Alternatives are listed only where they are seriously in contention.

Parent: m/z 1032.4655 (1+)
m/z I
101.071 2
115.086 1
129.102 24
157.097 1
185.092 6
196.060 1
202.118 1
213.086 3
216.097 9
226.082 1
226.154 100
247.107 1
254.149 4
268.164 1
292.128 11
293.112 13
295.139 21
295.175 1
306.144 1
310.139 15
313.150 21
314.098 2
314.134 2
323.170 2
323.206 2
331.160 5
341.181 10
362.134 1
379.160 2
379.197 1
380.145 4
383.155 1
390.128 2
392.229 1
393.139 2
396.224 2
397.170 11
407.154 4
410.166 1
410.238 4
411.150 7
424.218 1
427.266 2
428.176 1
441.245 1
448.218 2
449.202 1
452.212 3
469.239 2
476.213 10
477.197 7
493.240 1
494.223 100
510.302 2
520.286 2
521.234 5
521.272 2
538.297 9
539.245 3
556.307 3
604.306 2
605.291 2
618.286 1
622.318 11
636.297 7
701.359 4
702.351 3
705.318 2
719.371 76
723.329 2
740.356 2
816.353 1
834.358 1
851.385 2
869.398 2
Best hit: [Gln->pyro-Glu]-QSDPKPSQY (prob. 99%)
Modified residues: cyclisation to pyroglutamate on the N-terminus; Theoretical neutral mass: 1031.4560 Da; Error: +2.2 ppm; Backbone bonds with an ion: 6 of 8; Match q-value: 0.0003; Protein match: Synaptotagmin-like protein 2 (SYTL2, Q9HCH5); Protein positions: 378-386; Measured neutral mass: 1031.458 Da
Fragment ions:
m/z 101.07: immonium Q
m/z 157.10: internal-PS-CO
m/z 185.09: internal-PS
m/z 213.09: internal-DP
m/z 216.10: internal-SQ
m/z 226.15: internal-PK
m/z 292.13: y2-H2O
m/z 295.14: internal-PSQ-H2O
m/z 310.14: y2
m/z 313.15: internal-PSQ
m/z 314.10: b3
m/z 323.21: internal-PKP
m/z 341.18: internal-DPK
m/z 379.16: y3-H2O
m/z 383.16: a4
m/z 393.14: b4-H2O
m/z 397.17: y3
m/z 410.24: internal-PKPS
m/z 411.15: b4
m/z 441.25: internal-KPSQ
m/z 476.21: y4-H2O
m/z 477.20: y4-NH3
m/z 494.22: y4
m/z 521.23: b5-H2O
m/z 538.30: internal-PKPSQ
m/z 539.25: b5
m/z 604.31: y5-H2O
m/z 605.29: y5-NH3
m/z 618.29: b6-H2O
m/z 622.32: y5
m/z 636.30: b6
m/z 701.36: y6-H2O
m/z 702.35: y6-NH3
m/z 705.32: b7-H2O
m/z 719.37: y6
m/z 723.33: b7
m/z 834.36: b8-NH3
m/z 851.39: b8

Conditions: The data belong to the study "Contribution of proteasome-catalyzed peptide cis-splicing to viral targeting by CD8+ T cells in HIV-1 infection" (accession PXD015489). The sample originates from Homo sapiens. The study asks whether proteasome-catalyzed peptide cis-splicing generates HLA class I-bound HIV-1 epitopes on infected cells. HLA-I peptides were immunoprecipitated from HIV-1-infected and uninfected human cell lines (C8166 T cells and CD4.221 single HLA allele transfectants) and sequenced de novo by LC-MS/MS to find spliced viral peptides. The sample: strain: C8166; material: T cell line cells; treatment: HIV-1 IIIB infection; extract: HLA class I-bound peptides (W6/32 immunoprecipitation). The peptides were not produced by a protease digestion step. Measurements were performed with Orbitrap Fusion Lumos as the instrument.